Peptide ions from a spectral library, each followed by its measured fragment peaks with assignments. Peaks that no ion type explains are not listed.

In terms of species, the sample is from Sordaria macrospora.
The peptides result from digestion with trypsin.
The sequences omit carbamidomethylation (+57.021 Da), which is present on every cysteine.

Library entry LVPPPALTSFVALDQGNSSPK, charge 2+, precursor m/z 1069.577
185.165 (1044) [a2+]
213.160 (1190) [b2+]
226.155 (1121) [y2-H2O+]
244.165 (6043) [y2+]
266.151 (940) [PPA internal]
331.198 (1519) [y3+]
363.203 (2203) [PPPA internal]
379.234 (1374) [PPAL internal]
418.229 (977) [y4+]
476.288 (3473) [PPPAL internal]
589.296 (1154) [y6+]
700.332 (1386) [y7-NH3+]
717.351 (5782) [y7+]
832.378 (3838) [y8+]
906.475 (1888) [y18-NH3++]
914.981 (5111) [y18++]
945.466 (2639) [y9+]
955.003 (2446) [y19-NH3++]
963.515 (10000) [y19++]
1016.506 (7622) [y10+]
1115.574 (4497) [y11+]
1262.639 (1302) [y12+]
1349.676 (2654) [y13+]
1450.729 (2718) [y14+]
1731.908 (3601) [y17+]
1925.984 (1383) [y19+]
Certainty: 0.99

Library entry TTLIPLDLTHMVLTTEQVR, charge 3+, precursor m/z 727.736
175.105 (947) [a2+]
175.121 (309) [y1+]
183.149 (835) [IP-CO internal]
185.092 (3694) [b2-H2O+]
187.145 (140) [TL-CO internal]
199.180 (906) [LI-CO internal]
203.103 (2029) [b2+]
211.144 (467) [IP internal]
215.138 (445) [TL internal]
227.176 (142) [LI internal]
239.114 (219) [TH internal]
269.106 (246) [HM internal]
298.175 (10000) [b3-H2O+]
316.186 (3347) [b3+]
326.170 (2776) [PLD internal]
401.276 (654) [a4+]
411.260 (838) [b4-H2O+]
429.274 (611) [b4+]
439.258 (867) [IPLD internal]
531.289 (359) [y4+]
540.303 (490) [PLDLT internal]
632.335 (1093) [y5+]
677.362 (1396) [PLDLTH internal]
733.383 (2766) [y6+]
771.892 (168) [y13++]
846.468 (3801) [y7+]
876.965 (2346) [y15++]
945.536 (4939) [y8+]
1076.576 (4600) [y9+]
1213.631 (5127) [y10+]
1314.674 (2659) [y11+]
1427.765 (133) [y12+]
Certainty: 0.99